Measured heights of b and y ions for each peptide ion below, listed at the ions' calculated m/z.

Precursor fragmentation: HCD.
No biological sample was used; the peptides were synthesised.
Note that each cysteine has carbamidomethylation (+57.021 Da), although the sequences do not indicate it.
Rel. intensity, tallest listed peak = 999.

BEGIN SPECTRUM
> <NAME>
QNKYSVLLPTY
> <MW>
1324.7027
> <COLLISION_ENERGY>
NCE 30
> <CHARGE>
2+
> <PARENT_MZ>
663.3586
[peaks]
182.081  30 y1
243.109  40 b2
283.129  200 y2
380.182  999 y3
493.266  90 y4
534.267  30 b4
705.418  30 y6
720.367  40 b6
833.452  90 b7
946.536  190 b8
END SPECTRUM

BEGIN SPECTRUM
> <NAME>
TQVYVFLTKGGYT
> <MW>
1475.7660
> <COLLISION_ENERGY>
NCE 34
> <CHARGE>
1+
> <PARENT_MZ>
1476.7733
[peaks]
230.114  909 b2
329.182  999 b3
492.245  559 b4
525.267  490 y5
591.314  340 b5
626.314  270 y6
738.382  180 b6
739.398  170 y7
851.466  50 b7
886.467  130 y8
952.514  40 b8
1137.630  80 b10
END SPECTRUM

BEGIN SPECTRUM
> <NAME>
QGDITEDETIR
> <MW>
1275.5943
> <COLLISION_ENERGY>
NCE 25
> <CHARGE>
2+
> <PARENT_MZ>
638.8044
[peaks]
175.119  90 y1
186.087  70 b2
288.203  40 y2
301.114  190 b3
389.251  90 y3
414.198  100 b4
432.209  60 y7^2
488.751  30 y8^2
515.246  30 b5
518.293  120 y4
633.320  340 y5
644.289  10 b6
759.316  10 b7
762.363  519 y6
863.411  999 y7
976.495  140 y8
1091.521  130 y9
1148.543  100 y10
END SPECTRUM